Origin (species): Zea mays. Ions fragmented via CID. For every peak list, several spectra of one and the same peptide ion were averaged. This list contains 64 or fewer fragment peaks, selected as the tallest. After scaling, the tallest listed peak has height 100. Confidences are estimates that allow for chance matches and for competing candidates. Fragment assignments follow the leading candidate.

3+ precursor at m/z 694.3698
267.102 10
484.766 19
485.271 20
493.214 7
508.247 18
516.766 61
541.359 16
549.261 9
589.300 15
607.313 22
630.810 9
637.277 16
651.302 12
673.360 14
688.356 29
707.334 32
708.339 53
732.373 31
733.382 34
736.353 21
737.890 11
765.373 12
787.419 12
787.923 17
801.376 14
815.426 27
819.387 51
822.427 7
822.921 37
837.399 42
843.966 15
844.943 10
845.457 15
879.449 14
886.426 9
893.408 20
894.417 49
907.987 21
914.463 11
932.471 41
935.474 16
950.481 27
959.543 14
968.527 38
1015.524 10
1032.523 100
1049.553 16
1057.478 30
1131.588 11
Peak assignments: 637.277 (y5); 765.373 (y6 +K); 935.474 (y8 +GL); 1032.523 (y9 +P); 516.766 (y9++); 1131.588 (y10 +V); 673.360 (y12++ +TL); 737.890 (y13++ +E); 787.419 (y14++ +V); 843.966 (y15++ +I); 907.987 (y16++ +Q); 267.102 (b2 +EH); 508.247 (b4 +QI); 607.313 (b5 +V); 736.353 (b6 +E); 837.399 (b7 +T); 950.481 (b8 +L); 1049.553 (b9 +V); 844.943 (b15++); 968.527 (y9-CH4SO); 484.766 (y9-CH4SO++); 589.300 (b5-H2O); 819.387 (b7-H2O); 932.471 (b8-H2O); 688.356 (p-H2O+++); 485.271 (y9-CH4SO++ isotope); 787.923 (y14++ isotope); 845.457 (b15++ isotope)
First choice: EHQIVETLVPGLKDEVM[+15.9949]K
Confidence in the match: 99%
Molecular formula: C91H153N23O30S; Backbone bonds with an ion: 12 of 17